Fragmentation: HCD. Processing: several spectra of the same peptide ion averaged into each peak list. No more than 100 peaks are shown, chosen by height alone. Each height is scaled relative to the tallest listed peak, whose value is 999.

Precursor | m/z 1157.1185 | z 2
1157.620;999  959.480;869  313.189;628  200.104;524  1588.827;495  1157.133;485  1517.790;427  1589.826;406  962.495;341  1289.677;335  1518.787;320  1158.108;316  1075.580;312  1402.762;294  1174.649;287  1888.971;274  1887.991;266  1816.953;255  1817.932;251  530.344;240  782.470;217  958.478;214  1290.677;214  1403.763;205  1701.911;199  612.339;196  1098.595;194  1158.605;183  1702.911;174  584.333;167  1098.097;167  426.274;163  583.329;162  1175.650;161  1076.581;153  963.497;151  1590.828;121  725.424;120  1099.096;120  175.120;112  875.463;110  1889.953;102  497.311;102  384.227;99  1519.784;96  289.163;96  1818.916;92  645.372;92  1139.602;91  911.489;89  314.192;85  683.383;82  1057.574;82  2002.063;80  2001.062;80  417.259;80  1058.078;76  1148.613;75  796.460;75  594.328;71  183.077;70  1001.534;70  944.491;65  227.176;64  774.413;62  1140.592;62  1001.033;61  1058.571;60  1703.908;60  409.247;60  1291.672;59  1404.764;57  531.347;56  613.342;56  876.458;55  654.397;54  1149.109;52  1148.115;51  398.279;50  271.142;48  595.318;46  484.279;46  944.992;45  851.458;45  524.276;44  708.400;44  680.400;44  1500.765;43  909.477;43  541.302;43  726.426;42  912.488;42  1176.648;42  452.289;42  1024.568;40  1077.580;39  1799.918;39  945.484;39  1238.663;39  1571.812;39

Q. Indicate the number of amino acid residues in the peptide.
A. 21 residues.

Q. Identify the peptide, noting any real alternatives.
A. AQLLADLADLDVLSTEDLKNR
Certainty: very high

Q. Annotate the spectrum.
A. y1 175.120; b2-17 183.077; b2 200.104; int(LL) 227.176; y2 289.163; b3 313.189; b3 isotope 314.192; a4 398.279; b4-17 409.247; y3 417.259; b4 426.274; b5 497.311; y4 530.344; y4 isotope 531.347; b6-18 594.328; b6 612.339; b6 isotope 613.342; y5 645.372; b7-17 708.400; b7 725.424; b7 isotope 726.426; y6 774.413; b8 796.460; y15(2+) 851.458; y7 875.463; y7 isotope 876.458; b9 911.489; b9 isotope 912.488; y17(2+) 944.491; y17(2+) isotope 944.992; y17(2+) 2nd isotope 945.484; y8 962.495; y8 isotope 963.497; y18(2+) 1001.033; y18(2+) isotope 1001.534; b10 1024.568; y19(2+) 1057.574; y19(2+) isotope 1058.078; y19(2+) 2nd isotope 1058.571; y9 1075.580; y9 isotope 1076.581; y9 2nd isotope 1077.580; b11 1139.602; b11 isotope 1140.592; precursor-18(2+) 1148.115; precursor-18(2+) isotope 1148.613; precursor-18(2+) 2nd isotope 1149.109; precursor(2+) 1157.133; precursor(2+) isotope 1157.620; precursor(2+) 2nd isotope 1158.108; precursor(2+) 3rd isotope 1158.605; y10 1174.649; y10 isotope 1175.650; y10 2nd isotope 1176.648; b12 1238.663; y11 1289.677; y11 isotope 1290.677; y11 2nd isotope 1291.672; y12 1402.762; y12 isotope 1403.763; y12 2nd isotope 1404.764; y13-17 1500.765; y13 1517.790; y13 isotope 1518.787; y13 2nd isotope 1519.784; y14-17 1571.812; y14 1588.827; y14 isotope 1589.826; y14 2nd isotope 1590.828; y15 1701.911; y15 isotope 1702.911; y15 2nd isotope 1703.908; y16-17 1799.918; y16 1816.953; y16 isotope 1817.932; y16 2nd isotope 1818.916; y17 1887.991; y17 isotope 1888.971; y17 2nd isotope 1889.953; y18 2001.062; y18 isotope 2002.063

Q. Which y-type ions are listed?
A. y1, y2, y3, y4, y5, y6, y7, y8, y9, y10, y11, y12, y13, y14, y15, y16, y17, y18 and y19.